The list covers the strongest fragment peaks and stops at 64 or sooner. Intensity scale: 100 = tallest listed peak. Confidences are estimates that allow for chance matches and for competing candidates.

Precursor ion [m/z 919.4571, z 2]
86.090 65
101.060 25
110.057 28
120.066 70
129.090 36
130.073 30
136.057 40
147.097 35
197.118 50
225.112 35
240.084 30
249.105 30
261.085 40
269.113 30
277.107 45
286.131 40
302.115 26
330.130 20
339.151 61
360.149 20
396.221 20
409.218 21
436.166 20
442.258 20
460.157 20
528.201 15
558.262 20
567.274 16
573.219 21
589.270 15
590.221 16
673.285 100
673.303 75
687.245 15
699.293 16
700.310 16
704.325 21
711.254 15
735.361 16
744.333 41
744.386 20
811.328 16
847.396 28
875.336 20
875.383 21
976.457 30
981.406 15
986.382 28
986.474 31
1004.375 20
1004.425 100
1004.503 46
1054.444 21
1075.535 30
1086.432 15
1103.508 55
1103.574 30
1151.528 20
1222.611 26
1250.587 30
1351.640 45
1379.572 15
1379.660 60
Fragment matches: y4-NH3 (442.258), b5 (558.262), b6 (673.285), b7 (744.333), b8 (875.383), b9-H2O (986.382), b9 (1004.425), b10-NH3 (1086.432), b12 (1379.572)
Proposed peptides:
- ERTGNDAMEVFEQALK (90%)
Mods: none
Chemical formula: C77H124N22O28S
Theoretical neutral mass: 1836.8676 Da
Intensity explained: 18%
Bonds covered: 6 of 15
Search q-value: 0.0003
Source protein: Small ribosomal subunit protein uS7 (rpsG, P21469)
Residues: 52-67
Taxon: Bacillus subtilis
Precursor neutral mass: 1836.900 Da
Residues whose order the peaks leave open: E1-N5, V10-E12, Q13-K16

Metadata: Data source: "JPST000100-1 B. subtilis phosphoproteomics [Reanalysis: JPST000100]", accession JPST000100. Organism(s): Bacillus subtilis. Sample details: extract: phosphopeptide enrichment. Digestion of the proteins employed trypsin. Instrument for these spectra: TripleTOF 5600.